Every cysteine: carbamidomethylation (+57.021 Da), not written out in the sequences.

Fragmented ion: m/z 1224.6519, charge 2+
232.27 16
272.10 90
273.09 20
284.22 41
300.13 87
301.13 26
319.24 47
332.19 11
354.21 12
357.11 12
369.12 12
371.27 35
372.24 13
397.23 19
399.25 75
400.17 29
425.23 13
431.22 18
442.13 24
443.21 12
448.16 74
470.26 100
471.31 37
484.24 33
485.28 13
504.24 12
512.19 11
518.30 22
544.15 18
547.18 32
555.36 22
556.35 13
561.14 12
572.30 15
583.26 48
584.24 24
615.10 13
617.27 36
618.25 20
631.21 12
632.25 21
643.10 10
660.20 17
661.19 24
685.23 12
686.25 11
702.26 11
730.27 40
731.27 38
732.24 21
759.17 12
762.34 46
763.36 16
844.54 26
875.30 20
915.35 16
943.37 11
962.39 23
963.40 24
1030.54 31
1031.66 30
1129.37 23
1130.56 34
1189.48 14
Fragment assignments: y2 +GR = 232.27; y3 +S = 319.24; y4 +E = 448.16; y5 +V = 547.18; y6 +N = 661.19; y7 +T = 762.34; y8 +I = 875.30; y9 +S = 962.39; b2 +WI = 300.13; b3 +V = 399.25; b4 +A = 470.26; b5 +L = 583.26; b6 +F = 730.27; b8 +GQ = 915.35; b9 +D = 1030.54; b10 +V = 1129.37; y4-NH3 = 431.22; y11-NH3 = 1189.48; a2 = 272.10; a3 = 371.27; a4 = 442.13; a5 = 555.36; a6 = 702.26; b3 iso1 = 400.17; b4 iso1 = 471.31; b5 iso1 = 584.24; y7 iso1 = 763.36
Sequences that fit:
1. WIVALFGQDVIPFSITNVESGR, high, 99%
Molecular formula: C114H174N28O32
Calculated monoisotopic mass: 2447.2849 Da
Precursor mass error: +1.8 ppm
Share of listed intensity explained: 60%
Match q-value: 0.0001
Organism: Bacillus subtilis
Neutral mass: 2447.289 Da

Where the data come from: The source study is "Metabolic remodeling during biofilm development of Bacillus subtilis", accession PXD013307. The sample under study is from Bacillus subtilis subsp. subtilis NCIB 3610 = ATCC 6051 = DSM 10. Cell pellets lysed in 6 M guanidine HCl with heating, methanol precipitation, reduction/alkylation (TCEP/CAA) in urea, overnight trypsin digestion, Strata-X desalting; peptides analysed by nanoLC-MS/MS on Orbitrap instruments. Sample details: strain: NCIB 3610; material: pellicle biofilm cells; time: 28 h. Enzyme: trypsin. Fragmentation by HCD. Fragments were measured at unit resolution, so match them within 0.5 m/z.